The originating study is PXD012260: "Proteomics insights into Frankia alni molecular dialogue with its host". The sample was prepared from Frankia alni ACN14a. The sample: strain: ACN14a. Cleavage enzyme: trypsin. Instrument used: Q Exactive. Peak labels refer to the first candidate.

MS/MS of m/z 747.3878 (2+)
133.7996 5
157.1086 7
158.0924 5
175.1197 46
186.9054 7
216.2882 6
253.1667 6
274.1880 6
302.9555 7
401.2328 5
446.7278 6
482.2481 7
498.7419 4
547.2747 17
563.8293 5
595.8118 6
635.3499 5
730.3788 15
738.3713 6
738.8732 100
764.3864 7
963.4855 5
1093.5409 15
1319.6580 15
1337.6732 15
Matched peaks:
175.1197 y1 +R
730.3788 y6
498.7419 y8^2 +HE
1093.5409 y9 +P
547.2747 y9^2
1337.6732 y11 +LM
401.2328 b3 +RLM
635.3499 b5 +PH
764.3864 b6 +E
446.7278 b7^2 +Q
963.4855 b8 +A
482.2481 b8^2
595.8118 b10^2 +VQ
1319.6580 b11 +E
157.1086 y1-18
158.0924 y1-17
253.1667 b2-17
738.3713 precursor-18^2
738.8732 precursor-17^2
First choice: RLMPHEQAVQER [very strong, 99%]
Elemental formula: C62H104N22O19S
Calculated mass: 1492.7569 Da
Precursor mass error: +2.8 ppm
Backbone bonds with an ion: 9 of 11
Protein: Cytochrome bc1 complex Rieske iron-sulfur subunit (qcrA, Q0RFJ3)
Residues: 175-186
Species: Frankia alni
Neutral mass: 1492.761 Da
Order not fixed by the main ion series: L2-M3, V9-Q10